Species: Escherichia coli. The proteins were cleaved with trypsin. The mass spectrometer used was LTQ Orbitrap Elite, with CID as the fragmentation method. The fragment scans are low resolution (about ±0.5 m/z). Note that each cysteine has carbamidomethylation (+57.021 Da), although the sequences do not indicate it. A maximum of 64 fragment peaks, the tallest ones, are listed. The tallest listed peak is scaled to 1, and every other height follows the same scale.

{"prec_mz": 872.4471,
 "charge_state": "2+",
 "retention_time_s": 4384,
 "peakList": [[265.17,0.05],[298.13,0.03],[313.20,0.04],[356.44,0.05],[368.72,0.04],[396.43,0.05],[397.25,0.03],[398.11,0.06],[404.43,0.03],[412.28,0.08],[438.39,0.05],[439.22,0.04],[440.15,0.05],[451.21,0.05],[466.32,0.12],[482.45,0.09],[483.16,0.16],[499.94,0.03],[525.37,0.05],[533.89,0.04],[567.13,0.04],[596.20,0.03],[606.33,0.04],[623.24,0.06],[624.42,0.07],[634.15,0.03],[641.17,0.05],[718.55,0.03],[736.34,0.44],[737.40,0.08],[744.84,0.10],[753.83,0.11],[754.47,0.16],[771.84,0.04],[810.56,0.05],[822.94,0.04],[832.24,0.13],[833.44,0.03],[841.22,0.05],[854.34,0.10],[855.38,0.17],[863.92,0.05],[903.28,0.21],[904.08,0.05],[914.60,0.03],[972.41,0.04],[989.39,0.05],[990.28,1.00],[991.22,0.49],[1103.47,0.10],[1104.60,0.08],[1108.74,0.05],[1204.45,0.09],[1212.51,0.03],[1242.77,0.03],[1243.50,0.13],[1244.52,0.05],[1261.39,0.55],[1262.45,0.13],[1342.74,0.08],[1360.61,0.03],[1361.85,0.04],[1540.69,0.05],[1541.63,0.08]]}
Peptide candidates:
  AIAQVGTISAN[Ammonia-loss]SDETVGK (65%)
  something else (35%)
Measured neutral mass: 1742.880 Da
Annotation: y10 = 990.28, y13 = 1261.39, y10 M+1 = 991.22, b8-H2O = 736.34, y9 = 903.28, b5 = 483.16, b8 = 754.47, y8 = 832.24, y13 M+1 = 1262.45, y13-H2O = 1243.50, y15^2 = 744.84, y11 = 1103.47, y12 = 1204.45, y11 M+1 = 1104.60, y16-H2O = 1541.63, b7-H2O = 623.24, b7 = 641.17, y9 M+1 = 904.08, b16 = 1540.69, b9 = 841.22, y10-H2O = 972.41, y8 M+1 = 833.44, y14 = 1360.61